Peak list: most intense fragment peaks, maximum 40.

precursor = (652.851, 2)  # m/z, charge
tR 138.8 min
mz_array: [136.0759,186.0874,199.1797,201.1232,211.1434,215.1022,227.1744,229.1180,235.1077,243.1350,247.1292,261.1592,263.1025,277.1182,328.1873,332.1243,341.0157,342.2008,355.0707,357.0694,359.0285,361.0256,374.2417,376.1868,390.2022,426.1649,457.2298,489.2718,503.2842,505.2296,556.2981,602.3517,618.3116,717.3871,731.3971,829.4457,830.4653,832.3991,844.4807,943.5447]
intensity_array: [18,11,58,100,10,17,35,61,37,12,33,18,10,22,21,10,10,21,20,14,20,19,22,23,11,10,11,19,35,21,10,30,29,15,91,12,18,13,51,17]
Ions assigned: a2 at 199.1797, internal VD at 215.1022, b2 at 227.1744, y2-H2O at 229.1180, internal EL at 243.1350, y2 at 247.1292, internal IF at 261.1592, internal FE at 277.1182, internal LVD at 328.1873, internal VEL at 342.2008, b3 at 374.2417, internal FEV at 376.1868, internal IFE at 390.2022, internal ELVD at 457.2298, internal IFEV at 489.2718, b4 at 503.2842, internal FEVE at 505.2296, y5-H2O at 556.2981, b5 at 602.3517, b6 at 731.3971, b7 at 844.4807, b8 at 943.5447
Putative IDs: {"LIFEVELVDID": "99%"}
Modifications: none
Calculated monoisotopic mass: 1303.6911 Da
Backbone bonds with an ion: 8 of 10
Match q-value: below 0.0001
Protein match: peptidylprolyl isomerase (Fkbp3, A0A8C2MYU6)
Taxon: Cricetulus griseus
Neutral mass: 1303.687 Da

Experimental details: Sample source (organism): Cricetulus griseus. The sample: strain: CHO-K1 (monoclonal antibody producing); material: cells; medium: SFM-II; treatment: 37 °C (no shift). Protein digestion was performed with trypsin. Fragmentation was carried out by HCD, with Orbitrap Eclipse as the instrument.